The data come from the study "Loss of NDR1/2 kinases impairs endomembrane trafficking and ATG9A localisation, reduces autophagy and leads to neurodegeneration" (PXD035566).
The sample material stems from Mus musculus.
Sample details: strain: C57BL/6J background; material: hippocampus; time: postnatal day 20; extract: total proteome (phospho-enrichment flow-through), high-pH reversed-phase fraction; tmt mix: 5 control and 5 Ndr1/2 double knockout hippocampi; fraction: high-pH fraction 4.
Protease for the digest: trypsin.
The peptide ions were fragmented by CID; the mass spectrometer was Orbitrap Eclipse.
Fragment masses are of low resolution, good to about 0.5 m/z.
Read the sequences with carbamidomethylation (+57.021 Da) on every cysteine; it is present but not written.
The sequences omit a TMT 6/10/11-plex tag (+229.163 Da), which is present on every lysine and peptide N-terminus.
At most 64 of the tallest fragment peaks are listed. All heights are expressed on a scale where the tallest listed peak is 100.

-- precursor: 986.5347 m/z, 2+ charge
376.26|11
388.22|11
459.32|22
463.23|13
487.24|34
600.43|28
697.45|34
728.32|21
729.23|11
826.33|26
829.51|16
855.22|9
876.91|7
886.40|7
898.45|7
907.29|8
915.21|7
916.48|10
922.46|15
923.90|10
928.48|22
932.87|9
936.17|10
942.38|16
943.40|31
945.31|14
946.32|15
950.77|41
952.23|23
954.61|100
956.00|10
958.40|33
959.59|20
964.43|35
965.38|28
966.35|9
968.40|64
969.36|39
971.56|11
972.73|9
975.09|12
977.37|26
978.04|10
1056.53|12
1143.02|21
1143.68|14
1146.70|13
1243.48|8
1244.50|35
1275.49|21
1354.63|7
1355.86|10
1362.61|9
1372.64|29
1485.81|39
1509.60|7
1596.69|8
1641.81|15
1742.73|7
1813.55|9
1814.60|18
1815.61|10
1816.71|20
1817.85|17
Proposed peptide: TGVIQTSTEQ(+0.98)SFSK - 0.99
Mods: deamidation on Q10 | Elemental formula: C80[13C]8H144N18[15N]2O30 | Error: -0.9 ppm | Bond coverage: 12 of 13 | Organism: Mus musculus | Precursor neutral mass: 1971.055 Da
Fragment annotation:
ion	m/z
y1	376.26
y2	463.23
y4	697.45
y5	826.33
y7	1056.53
y8	1143.68
y9	1244.50
y10	1372.64
y11	1485.81
y13	1641.81
b2	388.22
b3	487.24
b4	600.43
b5	728.32
b6	829.51
b7	916.48
b9	1146.70
b10	1275.49
b11	1362.61
b12	1509.60
b13	1596.69
y10-H2O	1354.63
b7-H2O	898.45
a3	459.32
precursor-H2O 2+	977.37
b5 iso1	729.23